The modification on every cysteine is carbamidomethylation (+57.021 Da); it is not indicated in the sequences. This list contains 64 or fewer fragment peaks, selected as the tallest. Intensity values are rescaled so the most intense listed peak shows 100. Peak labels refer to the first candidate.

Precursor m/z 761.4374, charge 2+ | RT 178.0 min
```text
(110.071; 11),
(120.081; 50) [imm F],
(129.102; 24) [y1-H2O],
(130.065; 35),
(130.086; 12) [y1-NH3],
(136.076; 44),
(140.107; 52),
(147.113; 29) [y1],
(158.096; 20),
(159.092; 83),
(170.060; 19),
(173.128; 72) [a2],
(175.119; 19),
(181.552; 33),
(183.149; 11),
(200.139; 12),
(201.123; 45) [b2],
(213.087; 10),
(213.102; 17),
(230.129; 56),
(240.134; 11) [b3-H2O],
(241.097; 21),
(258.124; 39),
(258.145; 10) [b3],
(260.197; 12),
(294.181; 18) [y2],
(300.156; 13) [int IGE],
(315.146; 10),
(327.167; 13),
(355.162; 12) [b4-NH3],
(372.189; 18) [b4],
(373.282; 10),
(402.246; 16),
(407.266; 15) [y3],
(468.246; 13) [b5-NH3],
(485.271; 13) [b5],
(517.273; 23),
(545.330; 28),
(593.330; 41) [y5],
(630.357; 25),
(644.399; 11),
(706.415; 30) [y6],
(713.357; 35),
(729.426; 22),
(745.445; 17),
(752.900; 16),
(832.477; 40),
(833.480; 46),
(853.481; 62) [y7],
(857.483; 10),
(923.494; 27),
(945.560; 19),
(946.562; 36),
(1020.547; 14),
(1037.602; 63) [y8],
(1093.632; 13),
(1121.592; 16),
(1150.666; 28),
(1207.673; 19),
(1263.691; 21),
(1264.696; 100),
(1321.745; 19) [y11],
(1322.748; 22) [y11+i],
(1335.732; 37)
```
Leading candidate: SLGNIK[+56.0262]FIGELFK
Conf.: favoured, 80%
Alternatives: SIGNIK[+56.0262]FIGELFK - outside chance, 10%
Mass alone cannot separate the I and L versions.

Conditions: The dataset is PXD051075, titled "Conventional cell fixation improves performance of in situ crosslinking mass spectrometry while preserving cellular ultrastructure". The study covers Escherichia coli and Homo sapiens. Sample details: strain: A549; material: cells; treatment: 4% formaldehyde fixation; dose: 1 mM labeling reagent; time: 30 min labeling; medium: Ham's F-12K with 10% FBS. Digestion of the proteins employed trypsin. MS/MS on Orbitrap Eclipse, fragmentation by HCD.